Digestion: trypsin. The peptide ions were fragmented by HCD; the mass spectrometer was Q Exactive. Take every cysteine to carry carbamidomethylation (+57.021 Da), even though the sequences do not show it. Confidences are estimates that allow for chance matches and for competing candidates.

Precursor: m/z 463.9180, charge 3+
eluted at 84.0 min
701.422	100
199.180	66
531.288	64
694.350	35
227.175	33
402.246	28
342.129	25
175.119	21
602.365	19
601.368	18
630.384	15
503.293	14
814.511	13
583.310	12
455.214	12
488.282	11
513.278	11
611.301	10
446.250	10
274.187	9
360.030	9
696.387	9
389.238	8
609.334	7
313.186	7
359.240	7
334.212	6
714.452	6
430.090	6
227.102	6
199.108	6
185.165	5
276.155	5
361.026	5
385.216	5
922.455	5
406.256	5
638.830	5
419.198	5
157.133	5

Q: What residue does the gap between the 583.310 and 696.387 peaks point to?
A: The residue matching the gap of 113.077 is leucine or isoleucine (L/I), residue mass 113.084.

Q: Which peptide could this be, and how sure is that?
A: {"IKPEDLYEQVR": 0.99}

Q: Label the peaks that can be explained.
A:
y1: 175.119
y2: 274.187
y3: 402.246
y4: 531.288
y5: 694.350
y7: 922.455
y10^2+: 638.830
b5: 583.310
b6: 696.387
y3-17: 385.216
y4-18: 513.278
PED internal: 342.129
PEDL internal: 455.214